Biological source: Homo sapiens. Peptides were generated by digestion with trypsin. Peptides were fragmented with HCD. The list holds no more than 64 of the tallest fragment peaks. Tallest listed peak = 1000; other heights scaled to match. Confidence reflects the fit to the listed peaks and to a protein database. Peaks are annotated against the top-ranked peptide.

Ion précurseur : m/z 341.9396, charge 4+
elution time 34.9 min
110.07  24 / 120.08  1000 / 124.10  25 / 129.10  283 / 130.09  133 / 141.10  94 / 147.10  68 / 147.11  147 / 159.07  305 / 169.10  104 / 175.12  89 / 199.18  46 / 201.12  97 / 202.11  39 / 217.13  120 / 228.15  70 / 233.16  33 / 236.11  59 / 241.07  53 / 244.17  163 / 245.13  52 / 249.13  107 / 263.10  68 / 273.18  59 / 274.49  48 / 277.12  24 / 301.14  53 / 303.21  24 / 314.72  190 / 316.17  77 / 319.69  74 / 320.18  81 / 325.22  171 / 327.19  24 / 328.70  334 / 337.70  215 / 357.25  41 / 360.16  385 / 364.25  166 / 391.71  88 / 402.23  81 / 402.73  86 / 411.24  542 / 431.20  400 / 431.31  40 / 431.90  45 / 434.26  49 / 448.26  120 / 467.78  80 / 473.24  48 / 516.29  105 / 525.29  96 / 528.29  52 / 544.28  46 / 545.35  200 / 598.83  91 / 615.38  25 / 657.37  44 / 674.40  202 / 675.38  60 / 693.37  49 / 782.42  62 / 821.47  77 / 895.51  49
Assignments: 147.11 (y1) | 431.31 (y3) | 545.35 (y4) | 273.18 (y4++) | 674.40 (y5) | 337.70 (y5++) | 821.47 (y6) | 411.24 (y6++) | 274.49 (y6+++) | 467.78 (y7++) | 525.29 (y8++) | 598.83 (y9++) | 431.90 (y10+++) | 169.10 (b2) | 316.17 (b3) | 431.20 (b4) | 544.28 (b5) | 129.10 (y1-H2O) | 130.09 (y1-NH3) | 657.37 (y5-NH3) | 328.70 (y5-H2O++) | 402.23 (y6-H2O++) | 402.73 (y6-NH3++) | 516.29 (y8-H2O++) | 141.10 (a2) | 217.13 (int(PF-CO)) | 245.13 (int(PF)) | 249.13 (int(FE-CO)) | 263.10 (int(FD)) | 277.12 (int(FE)) | 360.16 (int(PFD)) | 473.24 (int(PFDL)) | 528.29 (int(ENRK)) | 120.08 (imm. F)
ID: APFDLFENRKK (very strong)
Elemental formula: C63H97N17O17
Theoretical neutral mass: 1363.7248 Da
Precursor mass error: +3.3 ppm
Matched intensity: 70%
Species: Homo sapiens
Measured neutral mass: 1363.729 Da
Order not fixed by the main ion series: R9-K10